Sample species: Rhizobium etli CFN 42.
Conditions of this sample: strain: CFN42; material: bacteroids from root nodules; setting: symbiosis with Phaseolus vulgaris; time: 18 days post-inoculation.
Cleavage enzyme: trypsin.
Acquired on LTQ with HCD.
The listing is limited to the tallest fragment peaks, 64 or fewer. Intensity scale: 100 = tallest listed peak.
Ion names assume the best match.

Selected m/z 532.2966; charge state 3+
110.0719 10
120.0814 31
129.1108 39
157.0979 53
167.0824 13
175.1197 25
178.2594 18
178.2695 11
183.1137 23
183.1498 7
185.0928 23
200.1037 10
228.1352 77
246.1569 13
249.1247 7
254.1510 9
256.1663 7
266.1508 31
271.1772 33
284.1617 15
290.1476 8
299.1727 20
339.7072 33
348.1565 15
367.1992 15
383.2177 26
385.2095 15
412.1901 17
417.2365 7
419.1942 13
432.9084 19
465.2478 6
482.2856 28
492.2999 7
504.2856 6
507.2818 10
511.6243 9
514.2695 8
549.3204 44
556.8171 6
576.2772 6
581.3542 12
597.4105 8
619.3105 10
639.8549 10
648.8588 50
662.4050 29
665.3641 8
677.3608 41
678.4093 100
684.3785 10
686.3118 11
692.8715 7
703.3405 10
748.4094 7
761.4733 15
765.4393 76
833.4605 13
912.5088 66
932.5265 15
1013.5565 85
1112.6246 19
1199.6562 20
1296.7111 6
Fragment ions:
175.1197,y(1) +R
246.1569,y(2) +A
383.2177,y(3) +H
482.2856,y(4) +V
581.3542,y(5) +V
678.4093,y(6) +P
339.7072,y(6)(2+)
765.4393,y(7) +S
912.5088,y(8) +F
1013.5565,y(9) +T
507.2818,y(9)(2+)
1112.6246,y(10) +V
556.8171,y(10)(2+)
1199.6562,y(11) +S
1296.7111,y(12) +P
648.8588,y(12)(2+)
684.3785,y(13)(2+) +A
748.4094,y(15)(2+) +GA
157.0979,b(2) +VG
228.1352,b(3) +A
299.1727,b(4) +A
639.8549,y(12)-H2O(2+)
465.2478,b(6)-H2O
665.3641,b(8)-H2O
271.1772,a(4)
167.0824,int. PS-H2O
185.0928,int. PS
200.1037,int. GAA
249.1247,int. TF
266.1508,int. PSV-H2O
284.1617,int. PSV
385.2095,int. PSVT
619.3105,int. PSVTFS
110.0719,imm. H
120.0814,imm. F
Suggested sequence: VGAAPSVTFSPVVHAR
Confidence: near certain, 99%
Runners-up: none in contention
Modifications: none; Backbone bonds with an ion: 15 of 15; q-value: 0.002; Species: Rhizobium etli; Observed mass: 1593.868 Da